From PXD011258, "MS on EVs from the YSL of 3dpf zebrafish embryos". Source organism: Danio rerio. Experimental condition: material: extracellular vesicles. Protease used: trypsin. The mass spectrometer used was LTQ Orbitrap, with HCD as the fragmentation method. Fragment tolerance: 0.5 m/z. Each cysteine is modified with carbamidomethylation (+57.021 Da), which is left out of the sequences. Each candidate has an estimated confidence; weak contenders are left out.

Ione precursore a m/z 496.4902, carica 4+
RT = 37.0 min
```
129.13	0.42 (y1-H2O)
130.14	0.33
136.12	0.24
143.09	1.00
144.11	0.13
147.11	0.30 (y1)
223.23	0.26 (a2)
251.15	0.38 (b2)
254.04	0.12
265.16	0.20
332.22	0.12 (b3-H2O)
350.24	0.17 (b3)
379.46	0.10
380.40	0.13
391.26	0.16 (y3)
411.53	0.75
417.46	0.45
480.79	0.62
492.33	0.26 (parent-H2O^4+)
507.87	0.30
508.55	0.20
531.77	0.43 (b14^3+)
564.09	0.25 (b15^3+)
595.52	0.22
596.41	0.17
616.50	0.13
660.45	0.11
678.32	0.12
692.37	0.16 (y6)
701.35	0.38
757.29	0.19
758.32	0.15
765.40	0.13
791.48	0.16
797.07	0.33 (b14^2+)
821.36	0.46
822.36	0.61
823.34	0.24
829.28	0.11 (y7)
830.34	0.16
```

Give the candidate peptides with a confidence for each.
HLVSNNKDM(+15.99)VHDDAPFK, almost certain

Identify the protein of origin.
Vitellogenin 1 (vtg1, Q1LWN2), residues 316 to 332; it is shared, with other genes numbering 1.